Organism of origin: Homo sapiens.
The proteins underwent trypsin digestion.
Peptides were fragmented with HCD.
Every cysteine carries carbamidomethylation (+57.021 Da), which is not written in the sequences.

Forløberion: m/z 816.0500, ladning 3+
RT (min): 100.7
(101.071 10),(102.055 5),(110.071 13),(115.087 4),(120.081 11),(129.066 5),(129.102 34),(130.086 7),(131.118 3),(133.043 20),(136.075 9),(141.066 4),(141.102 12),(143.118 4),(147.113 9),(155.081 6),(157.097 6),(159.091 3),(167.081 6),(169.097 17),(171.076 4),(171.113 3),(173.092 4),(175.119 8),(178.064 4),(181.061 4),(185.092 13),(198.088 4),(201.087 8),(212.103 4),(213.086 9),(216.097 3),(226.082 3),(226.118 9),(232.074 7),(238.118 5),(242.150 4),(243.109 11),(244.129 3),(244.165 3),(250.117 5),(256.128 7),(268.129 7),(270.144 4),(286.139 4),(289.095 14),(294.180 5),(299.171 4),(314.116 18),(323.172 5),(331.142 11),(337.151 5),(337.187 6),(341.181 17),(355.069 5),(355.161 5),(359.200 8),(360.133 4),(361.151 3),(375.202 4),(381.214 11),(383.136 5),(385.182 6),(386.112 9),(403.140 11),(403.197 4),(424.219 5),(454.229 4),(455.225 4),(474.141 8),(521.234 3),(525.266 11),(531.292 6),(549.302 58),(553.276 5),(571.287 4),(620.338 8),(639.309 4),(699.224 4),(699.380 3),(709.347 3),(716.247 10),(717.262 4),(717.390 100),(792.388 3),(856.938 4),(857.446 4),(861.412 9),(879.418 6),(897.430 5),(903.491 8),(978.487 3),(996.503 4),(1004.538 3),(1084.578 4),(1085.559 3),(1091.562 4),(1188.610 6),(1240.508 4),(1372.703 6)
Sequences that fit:
* CVACQN[+0.9840]PDKPSPSTSVPAPASFK	65%
* CVACQ[+0.9840]NPDKPSPSTSVPAPASFK	30%
These differ only in where the modification sits.
Protein's organism: Homo sapiens
Precursor neutral mass: 2445.128 Da
Matched peaks under the best match:
- immonium Q, 101.071
- immonium F, 120.081
- y1-H2O, 129.102
- y1-NH3, 130.086
- a1, 133.043
- y1, 147.113
- PAS-H2O internal, 238.118
- PAS internal, 256.128
- PST-H2O internal, 268.129
- PST internal, 286.139
- y2, 294.180
- b3, 331.142
- PAPA internal, 337.187
- PDK internal, 341.181
- y7^2, 359.200
- ACQ internal, 360.133
- y3, 381.214
- PASF internal, 403.197
- PAPAS internal, 424.219
- PDKPS internal, 525.266
- y5-H2O, 531.292
- y5, 549.302
- PAPASF internal, 571.287
- y6, 620.338
- y7-H2O, 699.380
- b6-H2O, 716.247
- y7, 717.390
- y17^2, 856.938
- y17^2 iso1, 857.446
- y9, 903.491
- y19^2, 978.487
- y10, 1004.538
- y11, 1091.562
- b11-H2O, 1240.508
- y14, 1372.703